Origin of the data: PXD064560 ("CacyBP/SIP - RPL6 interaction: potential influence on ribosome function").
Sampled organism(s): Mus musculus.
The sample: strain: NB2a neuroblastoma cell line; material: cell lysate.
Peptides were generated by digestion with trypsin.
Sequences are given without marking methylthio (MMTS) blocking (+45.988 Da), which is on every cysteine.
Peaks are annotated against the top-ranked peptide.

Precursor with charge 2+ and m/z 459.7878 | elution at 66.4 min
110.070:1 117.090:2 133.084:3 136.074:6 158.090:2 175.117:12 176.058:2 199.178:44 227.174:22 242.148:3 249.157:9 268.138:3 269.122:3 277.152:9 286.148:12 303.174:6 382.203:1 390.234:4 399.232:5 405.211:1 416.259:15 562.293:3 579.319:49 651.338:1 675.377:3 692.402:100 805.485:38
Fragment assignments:
175.117,y1
303.174,y2
416.259,y3
579.319,y4
692.402,y5
805.485,y6
227.174,b2
158.090,y1-NH3
286.148,y2-NH3
399.232,y3-NH3
562.293,y4-NH3
675.377,y5-NH3
199.178,a2
242.148,int(IQ)
249.157,int(LY-CO)
277.152,int(LY)
390.234,int(LLY)
405.211,int(YIQ)
136.074,immonium Y
Candidate peptides:
1. ILLYIQR 99%
PTMs: none
Elemental formula: C44H75N11O10
Precursor mass error: -9.6 ppm